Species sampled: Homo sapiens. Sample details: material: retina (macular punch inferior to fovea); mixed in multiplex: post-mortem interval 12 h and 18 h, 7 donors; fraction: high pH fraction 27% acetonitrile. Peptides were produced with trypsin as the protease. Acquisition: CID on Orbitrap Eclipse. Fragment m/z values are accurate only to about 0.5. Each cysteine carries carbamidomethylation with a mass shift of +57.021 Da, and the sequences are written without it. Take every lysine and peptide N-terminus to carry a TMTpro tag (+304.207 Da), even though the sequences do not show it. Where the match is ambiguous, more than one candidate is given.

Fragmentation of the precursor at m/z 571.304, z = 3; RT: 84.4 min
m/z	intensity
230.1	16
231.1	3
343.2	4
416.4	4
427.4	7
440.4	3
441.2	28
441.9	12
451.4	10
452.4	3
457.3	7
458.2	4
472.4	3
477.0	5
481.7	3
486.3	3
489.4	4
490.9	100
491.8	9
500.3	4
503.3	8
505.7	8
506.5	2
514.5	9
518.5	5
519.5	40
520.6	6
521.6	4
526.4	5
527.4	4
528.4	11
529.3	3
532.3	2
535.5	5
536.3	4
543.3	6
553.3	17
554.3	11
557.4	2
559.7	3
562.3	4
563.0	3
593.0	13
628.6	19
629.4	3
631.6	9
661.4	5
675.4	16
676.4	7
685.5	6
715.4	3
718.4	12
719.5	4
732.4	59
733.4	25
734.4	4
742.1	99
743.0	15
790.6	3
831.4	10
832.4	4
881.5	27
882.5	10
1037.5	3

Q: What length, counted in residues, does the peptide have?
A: It contains 13 residues.

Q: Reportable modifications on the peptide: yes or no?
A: No, there is none to report.

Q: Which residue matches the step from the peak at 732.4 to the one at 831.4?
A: Difference 99.0, in line with valine (V) (residue mass 99.1).

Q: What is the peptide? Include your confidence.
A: NLEGYVGFANLPN (prob. 0.99)

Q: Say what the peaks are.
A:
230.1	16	y2
231.1	3	?
343.2	4	y3
416.4	4	?
427.4	7	?
440.4	3	?
441.2	28	b5^2
441.9	12	?
451.4	10	?
452.4	3	?
457.3	7	y4
458.2	4	?
472.4	3	?
477.0	5	?
481.7	3	?
486.3	3	?
489.4	4	?
490.9	100	b6^2
491.8	9	?
500.3	4	?
503.3	8	?
505.7	8	?
506.5	2	?
514.5	9	?
518.5	5	?
519.5	40	b7^2
520.6	6	?
521.6	4	?
526.4	5	?
527.4	4	?
528.4	11	y5
529.3	3	y5 13C
532.3	2	b2
535.5	5	?
536.3	4	?
543.3	6	?
553.3	17	?
554.3	11	?
557.4	2	?
559.7	3	?
562.3	4	?
563.0	3	?
593.0	13	b8^2
628.6	19	b9^2
629.4	3	?
631.6	9	?
661.4	5	b3
675.4	16	y6
676.4	7	?
685.5	6	b10^2
715.4	3	y7-NH3
718.4	12	b4
719.5	4	b4 13C
732.4	59	y7
733.4	25	y7 13C
734.4	4	?
742.1	99	b11^2
743.0	15	?
790.6	3	b12^2
831.4	10	y8
832.4	4	y8 13C
881.5	27	b5
882.5	10	b5 13C
1037.5	3	b7

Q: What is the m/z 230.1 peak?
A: The annotation at m/z 230.1 is y2, which stands for the last 2 residues (PN), charge 1+.

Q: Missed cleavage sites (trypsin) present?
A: None present.